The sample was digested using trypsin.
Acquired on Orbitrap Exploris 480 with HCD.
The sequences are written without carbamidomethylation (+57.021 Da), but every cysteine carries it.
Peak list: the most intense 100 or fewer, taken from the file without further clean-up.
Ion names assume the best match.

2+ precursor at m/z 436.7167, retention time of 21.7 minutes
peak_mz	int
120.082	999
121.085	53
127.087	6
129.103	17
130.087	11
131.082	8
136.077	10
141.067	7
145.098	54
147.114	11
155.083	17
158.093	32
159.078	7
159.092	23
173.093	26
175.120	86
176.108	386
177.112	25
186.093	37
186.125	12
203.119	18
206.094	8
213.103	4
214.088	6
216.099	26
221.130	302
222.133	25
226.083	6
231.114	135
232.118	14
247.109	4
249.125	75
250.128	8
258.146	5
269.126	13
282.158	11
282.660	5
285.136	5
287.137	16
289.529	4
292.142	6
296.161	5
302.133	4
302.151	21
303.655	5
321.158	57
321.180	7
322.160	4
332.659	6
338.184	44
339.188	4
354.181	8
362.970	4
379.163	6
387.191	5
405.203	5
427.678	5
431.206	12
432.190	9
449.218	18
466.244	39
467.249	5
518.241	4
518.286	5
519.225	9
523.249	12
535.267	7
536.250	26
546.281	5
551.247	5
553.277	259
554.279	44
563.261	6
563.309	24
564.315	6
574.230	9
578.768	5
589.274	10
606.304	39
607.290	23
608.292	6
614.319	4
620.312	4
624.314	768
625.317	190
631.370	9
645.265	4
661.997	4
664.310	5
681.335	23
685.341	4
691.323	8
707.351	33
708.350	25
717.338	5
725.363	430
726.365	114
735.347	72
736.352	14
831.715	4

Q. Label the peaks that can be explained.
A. 120.08: F immonium; 121.09: F immonium isotope; 131.08: internal AS-CO; 136.08: Y immonium; 141.07: internal AS-H2O; 145.10: internal TA-CO; 155.08: internal TA-H2O; 158.09: y1-NH3; 159.08: internal AS; 173.09: internal TA; 175.12: y1; 216.10: internal SQ; 221.13: a2; 222.13: a2 isotope; 231.11: b2-H2O; 232.12: b2-H2O isotope; 249.13: b2; 250.13: b2 isotope; 269.13: internal ASQ-H2O; 287.14: internal ASQ; 302.15: b3-H2O; 303.66: y5-H2O(2+); 321.16: y2-NH3; 322.16: y2-NH3 isotope; 338.18: y2; 339.19: y2 isotope; 354.18: y6-H2O(2+); 379.16: internal SQY; 449.22: y3-NH3; 466.24: y3; 467.25: y3 isotope; 535.27: y4-H2O; 536.25: y4-NH3; 553.28: y4; 554.28: y4 isotope; 606.30: y5-H2O; 607.29: y5-NH3; 608.29: y5-NH3 isotope; 624.31: y5; 625.32: y5 isotope; 707.35: y6-H2O; 708.35: y6-H2O isotope; 725.36: y6; 726.37: y6 isotope

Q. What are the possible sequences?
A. FTASQYR (very strong, 99%)

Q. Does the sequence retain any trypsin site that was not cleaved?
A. Count: 0.

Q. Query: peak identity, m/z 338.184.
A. Peak m/z 338.184 -> y2: the last 2 residues (YR), charge 1+.

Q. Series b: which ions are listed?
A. b2.